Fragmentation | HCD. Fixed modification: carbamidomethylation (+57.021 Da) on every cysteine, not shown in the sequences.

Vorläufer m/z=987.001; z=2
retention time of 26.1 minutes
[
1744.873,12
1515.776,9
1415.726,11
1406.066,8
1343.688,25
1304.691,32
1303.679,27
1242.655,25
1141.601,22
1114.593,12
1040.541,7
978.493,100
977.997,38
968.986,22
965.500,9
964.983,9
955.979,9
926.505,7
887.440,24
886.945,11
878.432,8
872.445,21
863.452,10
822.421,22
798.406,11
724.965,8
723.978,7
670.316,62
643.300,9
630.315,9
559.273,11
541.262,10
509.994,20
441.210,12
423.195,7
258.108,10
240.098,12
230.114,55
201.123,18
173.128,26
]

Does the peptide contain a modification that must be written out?
No modifications to list.

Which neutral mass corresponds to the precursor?
Neutral mass: 1971.987 Da; formula: (m/z − 1.00728) × 2.

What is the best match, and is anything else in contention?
{"TVEQTATTTNKKPGQGTPN": 0.99}

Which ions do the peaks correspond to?
mz,ion
230.114,y2
670.316,y7
798.406,y8
926.505,y9
1040.541,y10
1141.601,y11
1242.655,y12
1343.688,y13
1515.776,y15
822.421,y16++
886.945,y17++
201.123,b2
559.273,b5
630.315,b6
1303.679,b12
872.445,b17++
878.432,y17-NH3++
541.262,b5-H2O
863.452,b17-H2O++
173.128,a2
977.997,precursor-H2O++
978.493,precursor-NH3++
240.098,internal EQ-H2O
258.108,internal EQ
441.210,internal PGQGT
1304.691,b12 M+1